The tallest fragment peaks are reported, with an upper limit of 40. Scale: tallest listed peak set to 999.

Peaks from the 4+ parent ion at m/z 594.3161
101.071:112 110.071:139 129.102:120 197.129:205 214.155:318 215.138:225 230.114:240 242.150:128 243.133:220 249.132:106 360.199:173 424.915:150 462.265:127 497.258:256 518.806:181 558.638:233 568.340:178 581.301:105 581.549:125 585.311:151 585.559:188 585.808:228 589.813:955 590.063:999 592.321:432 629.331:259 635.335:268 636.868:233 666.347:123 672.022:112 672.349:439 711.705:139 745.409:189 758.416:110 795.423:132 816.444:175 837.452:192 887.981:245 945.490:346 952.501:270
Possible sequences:
- QLTQETGTGWHVIKAQVHAGGR (confidence 0.99)
Cleavages seen: 12 of 21
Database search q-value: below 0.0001
Protein: Succinate--CoA ligase [ADP-forming] subunit beta (sucC, F0RFX9)
Protein positions: 37-58
Protein's organism: Cellulophaga lytica
Peak assignments:
101.071	a1
110.071	immonium H
197.129	int(LT-H2O)
214.155	a2
215.138	int(LT)
230.114	int(TQ)
242.150	b2
249.132	y5^2
360.199	y4
424.915	y12^3
462.265	y9^2
497.258	y5
518.806	y10^2
558.638	y16^3
568.340	y11^2
589.813	precursor-H2O^4
590.063	precursor-NH3^4
592.321	y17^3
635.335	y18^3
636.868	y12^2
672.349	b18^3
711.705	y20^3
758.416	y14^2
795.423	y8
837.452	y16^2
887.981	y17^2
952.501	y18^2

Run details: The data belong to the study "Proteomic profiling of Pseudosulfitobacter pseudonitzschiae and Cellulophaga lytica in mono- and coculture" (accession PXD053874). The study's record names Cellulophaga lytica and Pseudosulfitobacter pseudonitzschiae. The sample: material: cells from agar colonies; medium: RMAR agar (1.2% agar). Digestion protease: trypsin. Fragmentation by HCD; spectra measured on Orbitrap Exploris 480.